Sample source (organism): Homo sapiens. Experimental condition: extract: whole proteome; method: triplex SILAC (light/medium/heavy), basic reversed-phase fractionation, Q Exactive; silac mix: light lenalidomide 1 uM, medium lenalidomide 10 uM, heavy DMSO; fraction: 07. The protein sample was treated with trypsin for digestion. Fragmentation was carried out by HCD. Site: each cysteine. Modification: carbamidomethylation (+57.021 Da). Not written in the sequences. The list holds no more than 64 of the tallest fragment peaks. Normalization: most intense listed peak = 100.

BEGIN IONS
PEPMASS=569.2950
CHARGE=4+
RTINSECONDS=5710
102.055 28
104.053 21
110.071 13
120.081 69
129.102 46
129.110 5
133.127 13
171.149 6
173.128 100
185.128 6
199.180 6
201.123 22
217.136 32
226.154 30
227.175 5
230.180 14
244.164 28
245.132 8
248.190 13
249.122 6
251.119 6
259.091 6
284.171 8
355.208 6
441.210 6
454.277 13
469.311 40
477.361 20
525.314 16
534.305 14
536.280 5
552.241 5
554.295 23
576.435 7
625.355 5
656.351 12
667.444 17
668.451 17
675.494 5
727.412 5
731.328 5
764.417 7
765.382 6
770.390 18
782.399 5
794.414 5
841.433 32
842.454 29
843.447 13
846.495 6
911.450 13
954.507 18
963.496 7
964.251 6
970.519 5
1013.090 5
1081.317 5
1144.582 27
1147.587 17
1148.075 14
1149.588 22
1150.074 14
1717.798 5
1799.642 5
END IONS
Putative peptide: ESNKLVEEFMLLANMAVAHK [probable]
PTMs: none | Formula: C100H164N26O30S2 | Calculated monoisotopic mass: 2273.1548 Da | Backbone bonds with an ion: 9 of 19 | Source protein: DIS3-like exonuclease 2 (DIS3L2, Q8IYB7) | Protein positions: 577-596 | Organism: Homo sapiens | Residues whose order the peaks leave open: E1-M10, H19-K20
Peaks accounted for:
ion	m/z
a1	102.055
imm. M	104.053
imm. H	110.071
imm. F	120.081
y1-H2O	129.102
y2	284.171
y3	355.208
b4-H2O	441.210
y4	454.277
y5	525.314
y10^2	534.305
b5-H2O	554.295
y6	656.351
y7	770.390
b7-H2O	782.399
y8	841.433
b8-H2O	911.450
y9	954.507